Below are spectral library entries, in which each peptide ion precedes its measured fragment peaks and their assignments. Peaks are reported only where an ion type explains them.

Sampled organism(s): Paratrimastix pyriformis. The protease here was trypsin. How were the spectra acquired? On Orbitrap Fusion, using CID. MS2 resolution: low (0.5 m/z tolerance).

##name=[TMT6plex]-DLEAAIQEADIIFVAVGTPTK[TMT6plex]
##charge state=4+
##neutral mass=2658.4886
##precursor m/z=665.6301
Mass|relative abundance|annotation
338.38|219|y4++
477.47|182|y2+
501.53|207|y8++
557.40|168|y3-NH3+
574.31|999|y3+
631.50|305|y10++
643.46|533|b10++
658.32|218|b4+
729.41|942|b5+
730.38|317|b5+ M+1
732.44|360|y5+
756.70|828|b12++
829.96|284|b13++
842.54|568|b6+
843.43|362|b6+ M+1
970.48|180|b7+
$$$$
Conf.: almost certain

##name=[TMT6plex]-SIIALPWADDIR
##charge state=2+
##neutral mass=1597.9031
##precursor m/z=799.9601
Mass|relative abundance|annotation
271.20|48|y2-NH3+
288.32|568|y2+
317.19|149|b1+
402.29|110|a2+
403.10|154|y3+
430.35|246|b2+
543.25|281|b3+
585.25|107|y10++
614.43|417|b4+
699.50|62|a5+
727.35|894|b5+
790.78|316|precursor-H2O++
872.47|535|y7+
985.66|209|y8+
1010.55|87|b7+
1056.58|270|y9+
1081.70|51|b8+
1169.68|280|y10+
1196.75|189|b9+
1282.75|83|y11+
1311.87|999|b10+
1424.82|50|b11+
$$$$
Conf.: almost certain

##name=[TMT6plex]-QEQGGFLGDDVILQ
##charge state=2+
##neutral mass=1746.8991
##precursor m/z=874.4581
Mass|relative abundance|annotation
260.21|220|y2+
373.26|101|y3+
587.31|286|y5+ or a3+
615.29|52|b3+
672.43|60|b4+
729.27|139|b5+
759.24|245|y7+
989.59|367|b7+
1046.45|68|b8+
1161.57|76|b9+
1276.76|115|b10+
1375.81|449|b11+
1488.93|999|b12+
1489.98|85|b12+ M+1
1602.05|260|b13+
$$$$
Conf.: almost certain